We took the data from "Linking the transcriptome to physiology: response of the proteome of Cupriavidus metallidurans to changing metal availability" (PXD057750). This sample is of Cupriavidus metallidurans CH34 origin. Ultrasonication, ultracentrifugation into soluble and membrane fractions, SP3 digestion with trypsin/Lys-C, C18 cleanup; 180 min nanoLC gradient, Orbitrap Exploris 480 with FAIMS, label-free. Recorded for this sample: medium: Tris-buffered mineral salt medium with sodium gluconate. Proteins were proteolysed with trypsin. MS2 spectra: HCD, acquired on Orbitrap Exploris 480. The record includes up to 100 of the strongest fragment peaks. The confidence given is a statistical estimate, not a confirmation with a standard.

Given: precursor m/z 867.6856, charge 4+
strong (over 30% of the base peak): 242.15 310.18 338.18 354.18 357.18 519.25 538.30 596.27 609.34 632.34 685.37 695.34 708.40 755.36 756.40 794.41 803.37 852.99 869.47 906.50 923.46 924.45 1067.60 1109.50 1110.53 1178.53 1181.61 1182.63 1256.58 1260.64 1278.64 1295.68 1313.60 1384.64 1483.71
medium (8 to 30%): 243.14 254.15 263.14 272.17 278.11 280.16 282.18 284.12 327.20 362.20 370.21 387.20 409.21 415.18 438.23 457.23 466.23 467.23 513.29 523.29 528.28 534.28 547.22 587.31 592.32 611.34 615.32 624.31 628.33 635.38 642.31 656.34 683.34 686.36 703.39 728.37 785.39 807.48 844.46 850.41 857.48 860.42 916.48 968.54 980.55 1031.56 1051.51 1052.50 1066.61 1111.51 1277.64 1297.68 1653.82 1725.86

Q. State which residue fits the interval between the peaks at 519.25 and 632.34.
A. Delta = 113.09; match: leucine or isoleucine (L/I) (residue mass 113.08).

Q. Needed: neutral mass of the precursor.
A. Applying (m/z − 1.00728) × 4 yields 3466.713 Da.

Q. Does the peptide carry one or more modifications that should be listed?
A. Yes. What should be reported: carbamidomethylation on C7.

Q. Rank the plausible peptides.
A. AAVNYLC(+57.02)GTLDVPAGQLAAVVAGFGEEVVEEYR
Assignment confidence: confident
Other possibilities: none

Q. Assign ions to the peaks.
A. 242.15 -> b_3, 327.20 -> int(VVAG), 338.18 -> y_2, 354.18 -> int(PAGQ), 370.21 -> int(AGQL), 415.18 -> int(GEEV), 457.23 -> int(EEVV), 467.23 -> y_3, 519.25 -> b_5, 538.30 -> int(PAGQLA), 596.27 -> y_4, 615.32 -> b_6-NH3, 632.34 -> b_6, 695.34 -> y_5, 794.41 -> y_6, 923.46 -> y_7, 1052.50 -> y_8, 1109.50 -> y_9, 1178.53 -> b_11, 1256.58 -> y_10, 1277.64 -> b_12, 1313.60 -> y_11, 1384.64 -> y_12, 1483.71 -> y_13, 1653.82 -> y_15, 1725.86 -> b_17-H2O

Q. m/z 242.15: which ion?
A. At m/z 242.15 the ion is b_3, which denotes the first 3 residues (AAV), charge 1+.

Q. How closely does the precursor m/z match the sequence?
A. The computed m/z is 867.6842; the error is therefore +1.6 ppm.